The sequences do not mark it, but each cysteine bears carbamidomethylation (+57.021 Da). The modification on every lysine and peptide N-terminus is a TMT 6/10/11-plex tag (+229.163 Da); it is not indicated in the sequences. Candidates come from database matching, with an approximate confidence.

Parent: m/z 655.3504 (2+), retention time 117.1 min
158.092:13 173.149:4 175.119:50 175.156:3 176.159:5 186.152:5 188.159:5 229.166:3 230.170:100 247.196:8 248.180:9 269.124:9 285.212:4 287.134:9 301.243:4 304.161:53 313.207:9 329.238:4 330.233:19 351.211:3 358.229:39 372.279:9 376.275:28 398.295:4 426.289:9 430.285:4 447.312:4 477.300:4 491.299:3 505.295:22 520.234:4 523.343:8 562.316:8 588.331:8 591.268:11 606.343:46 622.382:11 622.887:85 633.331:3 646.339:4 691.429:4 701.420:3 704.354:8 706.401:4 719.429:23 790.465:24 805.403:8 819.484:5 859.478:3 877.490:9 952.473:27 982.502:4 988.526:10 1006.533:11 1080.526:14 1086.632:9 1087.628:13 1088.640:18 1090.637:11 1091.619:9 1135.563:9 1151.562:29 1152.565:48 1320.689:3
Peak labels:
175.12	y1 +R
304.16	y2 +E
520.23	y4 +SE
591.27	y5 +A
704.35	y6 +I
805.40	y7 +T
952.47	y8 +F
358.23	b1 +Q
505.30	b2 +F
606.34	b3 +T
719.43	b4 +I
790.47	b5 +A
877.49	b6 +S
1006.53	b7 +E
158.09	y1-NH3
287.13	y2-NH3
588.33	b3-H2O
701.42	b4-H2O
859.48	b6-H2O
988.53	b7-H2O
330.23	a1
477.30	a2
691.43	a4
646.34	precursor-H2O²⁺
230.17	cleaved tag
Best match: QFTIASEER
Confidence in the match: very high, 99%
Not ruled out: nothing close
Molecular formula: C54[13C]4H93N14[15N]O19
Calculated mass: 1308.6877 Da
Explained intensity: 55%
Bond coverage: 8 of 8
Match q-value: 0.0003
From protein: SEC14 domain and spectrin repeat-containing protein 1 (SESTD1, Q86VW0)
Position in protein: 589-597
Organism: Homo sapiens
Precursor neutral mass: 1308.686 Da
Stretches of unproven order: none

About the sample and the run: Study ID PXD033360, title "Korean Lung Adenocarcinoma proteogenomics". Organism: Homo sapiens. Experimental condition: material: lung tissue; clinical group: never-smoker lung adenocarcinoma without EGFR or ALK alteration; extract: tryptic peptides, high-pH reversed-phase fraction, global proteome; fraction: 11. The sample was digested using trypsin. Instrument: Q Exactive; fragmentation: HCD.